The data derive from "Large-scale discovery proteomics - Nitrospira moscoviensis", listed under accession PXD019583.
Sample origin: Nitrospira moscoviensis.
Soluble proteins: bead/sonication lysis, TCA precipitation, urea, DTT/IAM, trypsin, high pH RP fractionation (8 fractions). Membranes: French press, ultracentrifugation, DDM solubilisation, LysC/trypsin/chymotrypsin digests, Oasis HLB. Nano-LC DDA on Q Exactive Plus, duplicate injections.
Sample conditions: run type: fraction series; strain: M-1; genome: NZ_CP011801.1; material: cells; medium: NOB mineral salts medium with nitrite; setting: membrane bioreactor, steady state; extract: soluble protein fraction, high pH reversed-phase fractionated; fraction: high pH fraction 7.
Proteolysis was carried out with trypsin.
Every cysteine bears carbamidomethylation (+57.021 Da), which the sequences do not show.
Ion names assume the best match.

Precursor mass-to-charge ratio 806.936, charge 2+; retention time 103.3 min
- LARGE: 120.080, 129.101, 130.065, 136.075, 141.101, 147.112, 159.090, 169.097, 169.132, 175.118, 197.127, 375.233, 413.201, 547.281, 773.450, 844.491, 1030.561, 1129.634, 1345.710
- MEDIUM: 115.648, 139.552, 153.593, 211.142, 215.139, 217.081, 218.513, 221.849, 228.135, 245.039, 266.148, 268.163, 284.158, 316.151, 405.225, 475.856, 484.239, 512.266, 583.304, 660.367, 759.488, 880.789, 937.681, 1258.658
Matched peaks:
141.10  a2
159.09  imm W
169.10  b2
169.13  internal PV-CO
175.12  y1
197.13  internal PV
217.08  internal SE
266.15  internal PVS-H2O
268.16  b3
284.16  internal PVS
316.15  internal VSE
375.23  y3
413.20  internal PVSE
484.24  b5
512.27  internal PVSEV
547.28  y5
583.30  b6
660.37  y6
773.45  y7
844.49  y8
1030.56  y9
1129.63  y10
1258.66  y11
1345.71  y12
Best candidate: APVSEVWALIGDLSR, 0.99
PTMs: none
Monoisotopic mass: 1611.8621 Da
Share of listed intensity explained: 70%
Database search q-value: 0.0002